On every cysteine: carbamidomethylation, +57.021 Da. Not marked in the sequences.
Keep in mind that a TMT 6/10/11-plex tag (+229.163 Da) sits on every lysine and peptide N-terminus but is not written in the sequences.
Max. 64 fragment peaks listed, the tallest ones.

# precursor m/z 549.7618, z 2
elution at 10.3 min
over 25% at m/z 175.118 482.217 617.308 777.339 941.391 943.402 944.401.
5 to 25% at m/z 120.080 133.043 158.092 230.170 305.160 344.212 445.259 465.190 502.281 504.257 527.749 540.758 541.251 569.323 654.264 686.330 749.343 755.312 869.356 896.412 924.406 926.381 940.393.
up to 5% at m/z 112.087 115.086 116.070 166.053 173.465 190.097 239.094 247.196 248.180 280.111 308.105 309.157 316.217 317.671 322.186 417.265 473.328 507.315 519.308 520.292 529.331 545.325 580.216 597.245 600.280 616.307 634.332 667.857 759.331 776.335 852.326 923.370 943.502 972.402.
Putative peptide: NTGDCFR
Chance of being right: 0.99
Other possibilities: none
Modifications: only the fixed ones; Chemical formula: C42[13C]4H72N13[15N]O15S; Theoretical neutral mass: 1097.5127 Da; Share of listed intensity explained: 59%; Backbone bonds with an ion: 6 of 6; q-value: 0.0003; Source protein: Translation initiation factor eIF2B subunit delta (CTHT_0028980, G0S811); Protein positions: 417-423; Protein's organism: Chaetomium thermophilum; Order not shown by the fragments: none
Interpreted peaks:
175.118 y1
322.186 y2
482.217 y3
597.245 y4
654.264 y5
755.312 y6
344.212 b1
445.259 b2
502.281 b3
617.308 b4
777.339 b5
924.406 b6
158.092 y1-NH3
305.160 y2-NH3
465.190 y3-NH3
580.216 y4-NH3
600.280 b4-NH3
759.331 b5-H2O
316.217 a1
417.265 a2
749.343 a5
896.412 a6
540.758 precursor-H2O^2
541.251 precursor-NH3^2
280.111 internal CF-CO
308.105 internal CF
112.087 imm R-NH3
120.080 imm F
133.043 imm C(cam)
230.170 cleaved tag

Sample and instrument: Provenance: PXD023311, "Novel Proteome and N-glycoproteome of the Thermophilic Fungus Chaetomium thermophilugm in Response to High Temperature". Sample from Thermochaetoides thermophila. The protein sample was treated with trypsin for digestion. Run on Q Exactive Plus, fragmented with HCD.